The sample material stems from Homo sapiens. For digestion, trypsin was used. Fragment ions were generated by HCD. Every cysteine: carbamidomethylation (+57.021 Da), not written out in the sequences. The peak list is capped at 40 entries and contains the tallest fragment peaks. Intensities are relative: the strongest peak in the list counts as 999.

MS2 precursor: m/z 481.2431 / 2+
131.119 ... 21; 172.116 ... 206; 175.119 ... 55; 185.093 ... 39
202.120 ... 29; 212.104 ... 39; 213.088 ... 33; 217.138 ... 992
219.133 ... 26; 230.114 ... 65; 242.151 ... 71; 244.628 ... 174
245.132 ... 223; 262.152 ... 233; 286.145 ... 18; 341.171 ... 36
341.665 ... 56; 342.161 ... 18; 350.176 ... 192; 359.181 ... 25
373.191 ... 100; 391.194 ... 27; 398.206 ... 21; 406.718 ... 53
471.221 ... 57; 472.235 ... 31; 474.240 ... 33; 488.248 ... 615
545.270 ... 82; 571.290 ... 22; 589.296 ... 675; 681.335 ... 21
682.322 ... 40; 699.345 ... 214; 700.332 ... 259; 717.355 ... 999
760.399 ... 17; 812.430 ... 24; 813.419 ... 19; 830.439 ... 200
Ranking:
- MLQTPESR - almost certain, 99%
Modified residues: none
Formula: C39H68N12O14S
Monoisotopic mass: 960.4699 Da
From protein: Melanoma-associated antigen F1 (MAGEF1, Q9HAY2)
Position in protein: 1-8
Measured neutral mass: 960.472 Da
Stretches of unproven order: none
Interpreted peaks:
717.355: y6
217.138: a2
589.296: y5
488.248: y4
700.332: b6
262.152: y2
245.132: b2
699.345: y6-H2O
830.439: y7
350.176: y6-H2O²⁺
244.628: y4²⁺
373.191: b3
242.151: int. LQ
230.114: int. QT
471.221: y4-NH3
175.119: y1
406.718: y7-H2O²⁺
682.322: b6-H2O
212.104: int. QT-H2O
474.240: b4
472.235: parent-H2O²⁺
202.120: int. QT-CO
391.194: y3
359.181: y6²⁺
812.430: y7-H2O
571.290: b5
813.419: y7-NH3
286.145: y5-H2O²⁺